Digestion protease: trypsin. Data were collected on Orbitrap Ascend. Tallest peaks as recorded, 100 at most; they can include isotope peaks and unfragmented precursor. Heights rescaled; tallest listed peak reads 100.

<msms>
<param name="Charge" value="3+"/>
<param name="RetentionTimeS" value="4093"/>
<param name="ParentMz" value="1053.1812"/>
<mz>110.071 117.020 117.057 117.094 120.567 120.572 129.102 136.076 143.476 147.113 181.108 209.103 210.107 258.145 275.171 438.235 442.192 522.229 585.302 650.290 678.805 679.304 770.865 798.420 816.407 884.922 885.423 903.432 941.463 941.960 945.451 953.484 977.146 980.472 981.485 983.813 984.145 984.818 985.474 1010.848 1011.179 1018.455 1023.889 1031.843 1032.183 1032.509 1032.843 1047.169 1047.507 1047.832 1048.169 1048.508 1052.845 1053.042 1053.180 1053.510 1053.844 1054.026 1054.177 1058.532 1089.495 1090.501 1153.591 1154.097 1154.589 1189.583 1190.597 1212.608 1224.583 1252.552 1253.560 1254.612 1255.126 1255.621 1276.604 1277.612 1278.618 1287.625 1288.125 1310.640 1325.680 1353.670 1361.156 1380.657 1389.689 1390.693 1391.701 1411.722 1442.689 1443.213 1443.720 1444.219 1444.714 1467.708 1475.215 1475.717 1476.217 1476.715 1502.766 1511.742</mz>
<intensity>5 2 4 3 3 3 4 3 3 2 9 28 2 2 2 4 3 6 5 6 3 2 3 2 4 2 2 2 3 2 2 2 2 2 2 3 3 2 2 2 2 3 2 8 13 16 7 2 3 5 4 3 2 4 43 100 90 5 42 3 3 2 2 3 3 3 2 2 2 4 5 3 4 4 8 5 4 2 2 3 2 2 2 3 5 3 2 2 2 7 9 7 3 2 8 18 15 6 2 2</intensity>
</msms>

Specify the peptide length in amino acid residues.
27 residues.

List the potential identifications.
{"HAPTDQPGVDAYKQM(ox)LISMLM(ox)NVFYQK": "firm"}

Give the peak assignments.
110.071 (imm(H)), 129.102 (y1-H2O), 136.076 (imm(Y)), 147.113 (y1), 181.108 (a2), 209.103 (b2), 210.107 (b2+i), 258.145 (y2-NH3), 275.171 (y2), 438.235 (y3), 442.192 (int PTDQ), 522.229 (b5), 585.302 (y4), 650.290 (b6), 798.420 (y6), 816.407 (y13-H2O²⁺), 884.922 (b16²⁺), 885.423 (b16²⁺+i), 903.432 (b9), 941.463 (b17²⁺), 941.960 (b17²⁺+i), 945.451 (y7), 953.484 (y15²⁺), 983.813 (y25³⁺), 984.145 (y25³⁺+i), 1018.455 (b10), 1031.843 (precursor-CH4SO³⁺), 1032.183 (precursor-CH4SO³⁺+i), 1032.509 (precursor-CH4SO³⁺+2i), 1032.843 (precursor-CH4SO³⁺+3i), 1047.169 (precursor-H2O³⁺), 1047.507 (precursor-H2O³⁺+i), 1047.832 (precursor-H2O³⁺+2i), 1048.169 (precursor-H2O³⁺+3i), 1053.180 (precursor³⁺), 1053.510 (precursor³⁺+i), 1053.844 (precursor³⁺+2i), 1054.177 (precursor³⁺+3i), 1058.532 (y8), 1089.495 (b11), 1090.501 (b11+i), 1189.583 (y9), 1212.608 (y10-CH4SO), 1252.552 (b12), 1253.560 (b12+i), 1254.612 (y21²⁺), 1276.604 (y10), 1277.612 (y10+i), 1278.618 (y10+2i), 1380.657 (b13), 1389.689 (y11), 1390.693 (y11+i), 1391.701 (y11+2i), 1443.213 (y25-CH4SO²⁺), 1443.720 (y25-CH4SO²⁺+i), 1444.219 (y25-CH4SO²⁺+2i), 1444.714 (y25-CH4SO²⁺+3i), 1475.215 (y25²⁺), 1475.717 (y25²⁺+i), 1476.217 (y25²⁺+2i), 1476.715 (y25²⁺+3i), 1502.766 (y12)